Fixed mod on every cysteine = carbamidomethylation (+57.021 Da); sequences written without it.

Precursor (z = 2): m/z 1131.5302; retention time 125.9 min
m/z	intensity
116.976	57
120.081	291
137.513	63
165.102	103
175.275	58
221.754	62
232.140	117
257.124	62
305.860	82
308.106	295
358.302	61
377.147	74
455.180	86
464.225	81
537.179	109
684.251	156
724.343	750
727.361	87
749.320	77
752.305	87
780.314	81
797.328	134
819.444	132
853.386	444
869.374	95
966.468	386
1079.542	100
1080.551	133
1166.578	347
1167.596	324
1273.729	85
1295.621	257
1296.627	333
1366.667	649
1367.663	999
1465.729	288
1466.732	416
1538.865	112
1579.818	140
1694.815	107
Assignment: FCFNDLVAESIIEPYTMGR
Confidence: very high, 99%
Error: -1.7 ppm
Matched intensity: 77%
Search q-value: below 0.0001
Residues the ladder does not order: F1-C2, N4-D5, P14-Y15, T16-M17, G18-R19
Peak labels:
  232.14 y2
  464.23 y4
  724.34 y6
  853.39 y7
  966.47 y8
  1079.54 y9
  1166.58 y10
  1295.62 y11
  1366.67 y12
  1465.73 y13
  308.11 b2
  455.18 b3
  684.25 b5
  797.33 b6
  377.15 internal FND
  537.18 internal CFND
  120.08 imm(F)
  1080.55 y9 isotope
  1296.63 y11 isotope
  1367.66 y12 isotope
  1466.73 y13 isotope

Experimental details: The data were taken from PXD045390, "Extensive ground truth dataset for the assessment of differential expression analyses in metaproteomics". Enzyme: trypsin. Setup: Orbitrap Exploris 480, HCD.